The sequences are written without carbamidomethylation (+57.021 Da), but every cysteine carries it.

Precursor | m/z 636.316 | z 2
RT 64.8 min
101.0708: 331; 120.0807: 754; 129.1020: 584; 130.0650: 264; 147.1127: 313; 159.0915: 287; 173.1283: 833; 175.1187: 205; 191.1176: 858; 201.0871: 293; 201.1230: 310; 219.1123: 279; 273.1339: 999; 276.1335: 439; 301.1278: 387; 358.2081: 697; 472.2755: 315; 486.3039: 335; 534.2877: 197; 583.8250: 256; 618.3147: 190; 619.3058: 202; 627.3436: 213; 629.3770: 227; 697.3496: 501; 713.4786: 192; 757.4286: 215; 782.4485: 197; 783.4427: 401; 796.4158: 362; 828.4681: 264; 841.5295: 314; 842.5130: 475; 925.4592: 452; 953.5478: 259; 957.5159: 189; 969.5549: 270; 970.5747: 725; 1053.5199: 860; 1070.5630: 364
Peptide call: AFGAEVYATAGSK (99%)
Modified residues: none
Calculated mass: 1270.6194 Da
Explained intensity: 35%
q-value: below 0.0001
Stretches of unproven order: A1-F2, A8-S12
Peak assignments: 120.0807: immonium F, 129.1020: y(1)-H2O+, 147.1127: y(1)+, 191.1176: a(2)+, 219.1123: b(2)+, 276.1335: b(3)+, 534.2877: y(6)+, 697.3496: y(7)+, 796.4158: y(8)+, 925.4592: y(9)+, 1053.5199: y(11)+

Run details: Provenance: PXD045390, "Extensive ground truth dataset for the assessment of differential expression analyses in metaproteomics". Protease for the digest: trypsin. The instrument in this experiment was Orbitrap Exploris 480; ions were fragmented by HCD.